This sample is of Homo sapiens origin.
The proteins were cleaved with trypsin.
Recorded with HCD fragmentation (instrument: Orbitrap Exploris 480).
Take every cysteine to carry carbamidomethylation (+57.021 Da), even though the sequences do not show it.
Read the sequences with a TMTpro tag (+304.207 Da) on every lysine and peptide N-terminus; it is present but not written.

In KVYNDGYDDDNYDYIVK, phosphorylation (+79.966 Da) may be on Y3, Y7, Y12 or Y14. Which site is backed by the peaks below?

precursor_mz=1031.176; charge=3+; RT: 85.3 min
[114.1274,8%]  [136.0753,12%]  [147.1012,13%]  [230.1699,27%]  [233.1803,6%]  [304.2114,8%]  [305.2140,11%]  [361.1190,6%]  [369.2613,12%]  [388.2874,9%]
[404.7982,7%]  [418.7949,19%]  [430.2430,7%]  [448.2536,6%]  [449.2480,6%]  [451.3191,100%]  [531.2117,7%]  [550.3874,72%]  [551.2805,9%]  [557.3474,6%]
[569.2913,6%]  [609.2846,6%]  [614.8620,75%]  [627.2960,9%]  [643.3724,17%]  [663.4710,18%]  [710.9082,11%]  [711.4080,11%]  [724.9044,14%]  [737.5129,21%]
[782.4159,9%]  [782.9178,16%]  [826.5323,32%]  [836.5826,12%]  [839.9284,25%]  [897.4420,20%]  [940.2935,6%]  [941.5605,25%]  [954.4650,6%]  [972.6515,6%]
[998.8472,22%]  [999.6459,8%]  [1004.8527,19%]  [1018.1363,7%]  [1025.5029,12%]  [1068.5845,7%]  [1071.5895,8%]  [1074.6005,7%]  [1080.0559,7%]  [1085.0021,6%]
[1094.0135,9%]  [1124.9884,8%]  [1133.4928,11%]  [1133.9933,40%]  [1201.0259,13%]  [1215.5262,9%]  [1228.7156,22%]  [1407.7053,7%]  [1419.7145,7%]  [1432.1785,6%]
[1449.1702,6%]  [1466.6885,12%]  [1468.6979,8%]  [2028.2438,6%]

Position of the modification: Y12. Written out: KVYNDGYDDDNY[+79.9663]DYIVK. A fit to y4 at 826.5323, y5 at 941.5605 and b13++ at 1133.4928 is obtained with Y12 and not with Y14. For b7++ at 724.9044, b9++ at 839.9284 and b10++ at 897.4420, Y12 gives a match and placement on Y7 gives none. Y12 fits b5++ at 614.8620, b9++ at 839.9284 and b5 at 1228.7156; the alternative, Y3, fails to.

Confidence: 99%
Annotated peaks:
136.0753 immonium Y
305.2140 intact tag
369.2613 b1++
418.7949 b2++
451.3191 y1
550.3874 y2
557.3474 b4++
614.8620 b5++
643.3724 b6++
663.4710 y3
724.9044 b7++
737.5129 b1
782.4159 b8++
782.9178 b8++ isotope
826.5323 y4
836.5826 b2
839.9284 b9++
897.4420 b10++
941.5605 y5
954.4650 b11++
999.6459 b3
1025.5029 precursor-NH3+++
1124.9884 b13-NH3++
1133.4928 b13++
1228.7156 b5